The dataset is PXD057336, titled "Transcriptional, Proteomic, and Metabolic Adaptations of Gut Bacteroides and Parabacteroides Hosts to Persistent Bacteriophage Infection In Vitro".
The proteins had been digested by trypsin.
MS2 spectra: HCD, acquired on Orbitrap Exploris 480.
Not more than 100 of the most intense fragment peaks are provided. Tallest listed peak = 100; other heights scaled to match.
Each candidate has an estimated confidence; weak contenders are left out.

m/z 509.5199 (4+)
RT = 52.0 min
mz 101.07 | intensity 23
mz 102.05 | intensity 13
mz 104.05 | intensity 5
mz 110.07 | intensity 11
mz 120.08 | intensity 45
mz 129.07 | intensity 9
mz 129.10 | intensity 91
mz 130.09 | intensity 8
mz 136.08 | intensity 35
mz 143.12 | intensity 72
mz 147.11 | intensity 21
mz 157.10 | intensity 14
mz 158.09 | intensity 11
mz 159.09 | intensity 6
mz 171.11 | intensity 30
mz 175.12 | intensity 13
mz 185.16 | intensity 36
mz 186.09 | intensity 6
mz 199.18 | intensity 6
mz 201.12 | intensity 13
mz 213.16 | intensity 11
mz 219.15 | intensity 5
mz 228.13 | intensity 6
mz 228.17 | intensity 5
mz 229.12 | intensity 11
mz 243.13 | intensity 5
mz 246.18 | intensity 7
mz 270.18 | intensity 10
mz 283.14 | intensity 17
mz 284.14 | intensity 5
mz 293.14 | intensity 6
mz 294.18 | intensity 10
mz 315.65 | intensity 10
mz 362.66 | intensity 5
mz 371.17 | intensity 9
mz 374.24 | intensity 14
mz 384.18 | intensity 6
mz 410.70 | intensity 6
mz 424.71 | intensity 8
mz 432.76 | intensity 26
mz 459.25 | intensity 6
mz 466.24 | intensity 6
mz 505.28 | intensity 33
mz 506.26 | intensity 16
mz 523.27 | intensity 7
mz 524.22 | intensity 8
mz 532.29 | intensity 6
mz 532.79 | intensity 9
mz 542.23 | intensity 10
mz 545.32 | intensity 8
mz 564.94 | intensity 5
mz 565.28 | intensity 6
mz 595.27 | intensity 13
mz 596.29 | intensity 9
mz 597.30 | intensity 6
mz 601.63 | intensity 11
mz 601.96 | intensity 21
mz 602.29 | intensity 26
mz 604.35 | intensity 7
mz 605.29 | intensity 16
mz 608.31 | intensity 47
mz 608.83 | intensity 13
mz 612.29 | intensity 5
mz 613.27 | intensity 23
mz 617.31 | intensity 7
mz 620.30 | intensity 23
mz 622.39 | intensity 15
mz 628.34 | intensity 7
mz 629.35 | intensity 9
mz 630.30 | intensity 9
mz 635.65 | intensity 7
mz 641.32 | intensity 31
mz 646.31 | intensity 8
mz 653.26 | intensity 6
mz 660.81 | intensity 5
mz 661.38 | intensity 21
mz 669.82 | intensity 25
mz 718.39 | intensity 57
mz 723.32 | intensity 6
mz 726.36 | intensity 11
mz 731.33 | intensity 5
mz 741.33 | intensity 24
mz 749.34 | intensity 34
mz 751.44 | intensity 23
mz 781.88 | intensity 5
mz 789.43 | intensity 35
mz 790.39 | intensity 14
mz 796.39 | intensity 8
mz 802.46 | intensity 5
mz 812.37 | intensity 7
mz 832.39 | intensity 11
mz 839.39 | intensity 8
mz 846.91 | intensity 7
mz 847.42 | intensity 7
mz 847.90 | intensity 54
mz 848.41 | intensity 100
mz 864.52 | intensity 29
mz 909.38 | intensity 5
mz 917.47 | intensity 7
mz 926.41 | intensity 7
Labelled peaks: [(175.12, "y1+"), (466.24, "y3+"), (605.29, "y9++"), (669.82, "y10++"), (726.36, "y11++"), (790.39, "y12++"), (847.90, "y13++"), (608.31, "y14+++"), (641.32, "y15+++"), (213.16, "b2+"), (158.09, "y1-NH3+"), (596.29, "y9-H2O++"), (660.81, "y10-H2O++"), (781.88, "y12-NH3++"), (839.39, "y13-NH3++"), (185.16, "a2+"), (101.07, "Imm-Q"), (102.05, "Imm-E"), (136.08, "Imm-Y"), (848.41, "y13++ M+1")]
Interpretation: IVKDQLEERLSEEQYR
Estimated confidence: 0.90
Mods: none
Elemental formula: C87H143N25O31
Error: +6.0 ppm
Explained intensity: 29%
Backbone bonds with an ion: 9 of 15
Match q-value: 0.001
Precursor neutral mass: 2034.050 Da